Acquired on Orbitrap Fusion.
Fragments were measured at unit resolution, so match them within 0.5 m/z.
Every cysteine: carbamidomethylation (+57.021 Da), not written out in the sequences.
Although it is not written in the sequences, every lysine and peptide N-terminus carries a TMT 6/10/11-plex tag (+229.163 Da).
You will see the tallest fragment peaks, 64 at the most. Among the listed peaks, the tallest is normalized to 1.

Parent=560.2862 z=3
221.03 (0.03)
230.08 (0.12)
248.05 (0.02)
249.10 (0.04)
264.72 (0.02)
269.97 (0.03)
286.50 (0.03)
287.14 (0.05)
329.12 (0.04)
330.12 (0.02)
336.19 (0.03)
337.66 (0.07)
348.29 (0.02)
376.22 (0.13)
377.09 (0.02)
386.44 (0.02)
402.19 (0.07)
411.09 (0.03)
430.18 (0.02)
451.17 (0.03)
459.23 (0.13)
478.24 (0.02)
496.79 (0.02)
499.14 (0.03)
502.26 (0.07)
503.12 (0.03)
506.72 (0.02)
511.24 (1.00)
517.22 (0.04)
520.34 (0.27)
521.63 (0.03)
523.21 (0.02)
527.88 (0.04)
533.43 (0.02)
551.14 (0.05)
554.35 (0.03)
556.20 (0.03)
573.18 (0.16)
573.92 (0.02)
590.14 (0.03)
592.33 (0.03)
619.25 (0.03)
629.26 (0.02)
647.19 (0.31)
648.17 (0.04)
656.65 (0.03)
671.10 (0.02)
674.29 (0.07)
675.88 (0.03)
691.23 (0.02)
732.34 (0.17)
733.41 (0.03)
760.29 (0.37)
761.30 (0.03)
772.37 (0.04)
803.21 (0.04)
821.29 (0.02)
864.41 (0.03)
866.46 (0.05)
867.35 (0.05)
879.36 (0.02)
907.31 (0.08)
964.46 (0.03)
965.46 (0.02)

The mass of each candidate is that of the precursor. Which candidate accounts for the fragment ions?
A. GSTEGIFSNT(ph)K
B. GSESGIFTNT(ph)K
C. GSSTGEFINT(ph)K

B; GSESGIFTNT(ph)K. Matched b and y ions: 4 for A, 12 for B and 5 for C.

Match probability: 0.98
Peak annotations: y2-H3PO4++ at 230.08; y4-H3PO4++ at 337.66; y1 at 376.22; y1 isotope at 377.09; y2-H3PO4 at 459.23; b4-NH3 or y3-H3PO4 at 573.18; b4 at 590.14; b5-H2O at 629.26; b5 at 647.19; b5 isotope at 648.17; y4-H3PO4 at 674.29; a6 at 732.34; b6 at 760.29; b6 isotope at 761.30; y4 at 772.37; b7 at 907.31